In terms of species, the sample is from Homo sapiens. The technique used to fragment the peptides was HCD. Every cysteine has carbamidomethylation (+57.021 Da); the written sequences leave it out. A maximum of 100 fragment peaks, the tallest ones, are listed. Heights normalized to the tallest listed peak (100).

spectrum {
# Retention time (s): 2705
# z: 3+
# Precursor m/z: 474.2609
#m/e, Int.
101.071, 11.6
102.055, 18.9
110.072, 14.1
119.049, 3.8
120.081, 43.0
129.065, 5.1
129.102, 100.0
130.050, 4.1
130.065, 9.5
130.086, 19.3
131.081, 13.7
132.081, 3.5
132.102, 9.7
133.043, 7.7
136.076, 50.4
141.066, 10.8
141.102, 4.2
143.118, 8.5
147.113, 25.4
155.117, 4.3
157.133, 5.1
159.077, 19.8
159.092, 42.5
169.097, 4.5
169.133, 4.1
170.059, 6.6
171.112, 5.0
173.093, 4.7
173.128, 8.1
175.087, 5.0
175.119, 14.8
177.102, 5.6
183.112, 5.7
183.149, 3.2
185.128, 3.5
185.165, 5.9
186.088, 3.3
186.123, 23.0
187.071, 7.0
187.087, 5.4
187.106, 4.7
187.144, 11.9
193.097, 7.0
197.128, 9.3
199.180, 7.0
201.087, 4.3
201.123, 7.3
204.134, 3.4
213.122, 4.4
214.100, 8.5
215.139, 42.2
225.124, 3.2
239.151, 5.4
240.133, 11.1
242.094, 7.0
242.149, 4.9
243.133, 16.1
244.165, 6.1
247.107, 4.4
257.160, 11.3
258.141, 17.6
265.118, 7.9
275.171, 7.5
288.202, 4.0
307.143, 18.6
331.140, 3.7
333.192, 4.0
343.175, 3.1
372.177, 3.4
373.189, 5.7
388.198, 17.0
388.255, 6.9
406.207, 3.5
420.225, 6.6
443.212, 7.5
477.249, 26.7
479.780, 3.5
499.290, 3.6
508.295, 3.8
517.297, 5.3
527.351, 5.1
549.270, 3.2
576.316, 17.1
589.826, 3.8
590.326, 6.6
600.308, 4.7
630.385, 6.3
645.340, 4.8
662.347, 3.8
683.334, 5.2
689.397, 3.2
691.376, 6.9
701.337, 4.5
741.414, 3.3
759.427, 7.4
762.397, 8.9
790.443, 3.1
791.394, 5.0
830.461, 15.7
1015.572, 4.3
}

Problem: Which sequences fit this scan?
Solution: LEYGKAELEIQK
Match confidence: 99%
Not ruled out: none

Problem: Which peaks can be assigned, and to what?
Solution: 147.113 y1; 275.171 y2; 388.255 y3; 517.297 y4; 630.385 y5; 759.427 y6; 830.461 y7; 479.780 y8 2+; 1015.572 y9; 508.295 y9 2+; 589.826 y10 2+; 243.133 b2; 662.347 b6; 791.394 b7; 129.102 y1-H2O; 130.086 y1-NH3; 257.160 y2-H2O; 258.141 y2-NH3; 499.290 y4-H2O; 741.414 y6-H2O; 645.340 y11-H2O 2+; 225.124 b2-H2O; 215.139 a2; 372.177 int(ELE); 420.225 int(YGKA); 443.212 int(AELE); 101.071 imm. Q; 102.055 imm. E; 136.076 imm. Y

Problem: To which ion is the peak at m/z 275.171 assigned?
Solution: The peak at m/z 275.171 is y2: the last 2 residues (QK), charge 1+.

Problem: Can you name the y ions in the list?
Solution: y1, y2, y3, y4, y5, y6, y7, y8, y9 and y10.

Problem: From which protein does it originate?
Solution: Adenine phosphoribosyltransferase (APRT, P07741), residues 103 to 114.